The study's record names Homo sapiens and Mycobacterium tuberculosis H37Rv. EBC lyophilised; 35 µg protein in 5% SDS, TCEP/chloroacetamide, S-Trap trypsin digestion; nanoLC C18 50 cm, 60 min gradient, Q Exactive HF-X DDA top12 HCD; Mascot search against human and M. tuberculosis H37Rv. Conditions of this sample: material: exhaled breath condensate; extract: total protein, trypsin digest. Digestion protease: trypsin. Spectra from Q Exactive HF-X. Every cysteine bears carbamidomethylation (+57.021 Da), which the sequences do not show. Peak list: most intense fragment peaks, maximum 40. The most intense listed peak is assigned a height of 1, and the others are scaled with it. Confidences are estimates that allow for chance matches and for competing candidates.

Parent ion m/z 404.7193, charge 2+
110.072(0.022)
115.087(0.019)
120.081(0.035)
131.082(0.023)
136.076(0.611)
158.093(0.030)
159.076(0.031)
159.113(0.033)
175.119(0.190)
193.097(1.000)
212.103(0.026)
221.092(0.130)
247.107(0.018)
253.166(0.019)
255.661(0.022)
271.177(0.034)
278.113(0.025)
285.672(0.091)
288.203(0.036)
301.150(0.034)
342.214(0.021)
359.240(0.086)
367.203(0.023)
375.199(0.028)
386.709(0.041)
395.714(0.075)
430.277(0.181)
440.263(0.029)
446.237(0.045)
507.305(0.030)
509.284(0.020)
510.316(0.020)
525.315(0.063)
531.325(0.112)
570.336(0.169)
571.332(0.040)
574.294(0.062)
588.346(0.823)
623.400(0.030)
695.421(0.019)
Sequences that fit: {"GYGTAALR": "99%"}
Chemical formula: C35H57N11O11
Calculated monoisotopic mass: 807.4239 Da
Bond coverage: 6 of 7
From protein: GCN5-related N-acetyltransferase (Rv0730, I6XW38)
Position in protein: 203-210
Stretches of unproven order: G1-Y2
Peaks accounted for:
- 131.082: internal-GT-CO
- 136.076: immonium Y
- 158.093: y1-NH3
- 159.076: internal-GT
- 175.119: y1
- 193.097: a2
- 221.092: b2
- 271.177: y2-NH3
- 278.113: b3
- 285.672: y6-H2O²⁺
- 288.203: y2
- 301.150: internal-GTAA
- 342.214: y3-NH3
- 359.240: y3
- 367.203: y7-H2O²⁺
- 395.714: parent-H2O²⁺
- 430.277: y4
- 531.325: y5
- 570.336: y6-H2O
- 588.346: y6